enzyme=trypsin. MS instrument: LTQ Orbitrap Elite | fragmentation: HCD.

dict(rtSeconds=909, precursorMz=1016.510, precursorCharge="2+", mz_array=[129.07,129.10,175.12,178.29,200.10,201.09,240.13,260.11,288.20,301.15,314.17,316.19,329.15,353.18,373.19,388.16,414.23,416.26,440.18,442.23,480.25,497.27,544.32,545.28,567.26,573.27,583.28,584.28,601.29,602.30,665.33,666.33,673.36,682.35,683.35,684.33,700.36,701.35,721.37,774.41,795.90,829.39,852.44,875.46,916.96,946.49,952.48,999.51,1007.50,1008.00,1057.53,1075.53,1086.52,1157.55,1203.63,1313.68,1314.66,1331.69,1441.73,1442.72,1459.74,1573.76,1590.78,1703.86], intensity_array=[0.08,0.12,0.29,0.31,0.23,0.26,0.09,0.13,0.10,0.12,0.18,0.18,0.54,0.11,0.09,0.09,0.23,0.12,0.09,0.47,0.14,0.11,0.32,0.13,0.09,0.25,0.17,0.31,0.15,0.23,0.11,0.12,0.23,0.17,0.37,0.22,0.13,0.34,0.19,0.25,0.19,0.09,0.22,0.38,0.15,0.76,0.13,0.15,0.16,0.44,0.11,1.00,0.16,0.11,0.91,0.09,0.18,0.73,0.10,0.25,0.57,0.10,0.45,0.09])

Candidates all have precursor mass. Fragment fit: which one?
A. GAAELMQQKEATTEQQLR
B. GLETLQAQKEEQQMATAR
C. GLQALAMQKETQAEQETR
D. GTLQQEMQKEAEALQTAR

Answer: A
Matched b and y ions per candidate: 26 for A, 1 for B, 1 for C and 1 for D.

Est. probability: 99%
Ion assignments:
129.07  b2
175.12  y1
200.10  b3
201.09  internal-AE
260.11  internal-MQ
288.20  y2
301.15  a4
314.17  internal-AEL
329.15  b4
373.19  internal-LMQ
388.16  internal-MQQ
414.23  a5
416.26  y3
442.23  b5
544.32  y4
545.28  a6
573.27  b6
673.36  y5
721.37  y12-H2O++
774.41  y6
795.90  y13++
829.39  b8
852.44  y14++
875.46  y7
916.96  y15++
946.49  y8
952.48  y16++
1007.50  parent-H2O++
1008.00  parent-NH3++
1057.53  y9-H2O
1075.53  y9
1086.52  b10
1157.55  b11
1203.63  y10
1313.68  y11-H2O
1314.66  y11-NH3
1331.69  y11
1441.73  y12-H2O
1442.72  y12-NH3
1459.74  y12
1573.76  y13-NH3
1590.78  y13
1703.86  y14